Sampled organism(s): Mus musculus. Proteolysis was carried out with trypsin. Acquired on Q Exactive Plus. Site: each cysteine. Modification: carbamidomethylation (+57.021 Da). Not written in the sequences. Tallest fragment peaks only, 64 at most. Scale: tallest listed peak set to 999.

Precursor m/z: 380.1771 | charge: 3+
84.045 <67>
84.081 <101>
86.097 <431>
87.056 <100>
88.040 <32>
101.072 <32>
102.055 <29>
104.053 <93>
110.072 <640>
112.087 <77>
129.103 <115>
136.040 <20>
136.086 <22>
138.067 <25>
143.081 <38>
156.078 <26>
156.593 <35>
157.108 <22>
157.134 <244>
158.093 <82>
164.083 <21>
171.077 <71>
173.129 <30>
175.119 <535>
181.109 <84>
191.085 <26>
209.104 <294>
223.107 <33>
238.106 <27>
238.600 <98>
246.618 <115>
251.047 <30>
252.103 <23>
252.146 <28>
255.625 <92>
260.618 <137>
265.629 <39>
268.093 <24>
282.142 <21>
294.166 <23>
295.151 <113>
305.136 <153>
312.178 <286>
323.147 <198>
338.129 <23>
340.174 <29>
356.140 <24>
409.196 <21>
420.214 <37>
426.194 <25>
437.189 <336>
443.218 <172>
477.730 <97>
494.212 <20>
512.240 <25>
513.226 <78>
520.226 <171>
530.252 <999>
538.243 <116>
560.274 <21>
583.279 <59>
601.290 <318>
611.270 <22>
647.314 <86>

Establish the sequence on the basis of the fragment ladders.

The precursor ion at m/z 380.1771 carries charge 3+, so its neutral mass is 1137.509 Da.

y ladder from the C-terminus, baseline water + proton = 19.018:
y1 175.119: +156.101 = R
y2 312.178: +137.059 = H
y3 443.218: +131.040 = M
y4 530.252: +87.034 = S
y5 601.290: +71.038 = A
MH+ - last y ion: 537.23 = a gap that this step does not resolve

b series from the N-terminal end, starting value H+ (1.007):
b2 209.104: +208.097 = perhaps A + H (order unknown)
b3 323.147: +114.043 = N
b4 437.189: +114.042 = N
b5 538.243: +101.054 = T

From these steps alone: [208.097 Da]NNTASMHR.

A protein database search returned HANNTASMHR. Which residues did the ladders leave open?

208.097 Da is HA, whose residues add up to 208.096.
Calculated mass 1137.510 Da; observed 1137.509 Da.

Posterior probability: 99%
Fragment assignments: 175.119 (y1+); 312.178 (y2+); 156.593 (y2++); 443.218 (y3+); 530.252 (y4+); 265.629 (y4++); 601.290 (y5+); 209.104 (b2+); 323.147 (b3+); 437.189 (b4+); 538.243 (b5+); 157.108 (y1-H2O+); 158.093 (y1-NH3+); 294.166 (y2-H2O+); 426.194 (y3-NH3+); 512.240 (y4-H2O+); 513.226 (y4-NH3+); 583.279 (y5-H2O+); 520.226 (b5-H2O+); 260.618 (b5-H2O++); 181.109 (a2+); 295.151 (a3+); 409.196 (a4+); 338.129 (int(SMH-H2O)); 356.140 (int(SMH)); 87.056 (Imm-N); 104.053 (Imm-M); 110.072 (Imm-H); 112.087 (Imm-R-NH3)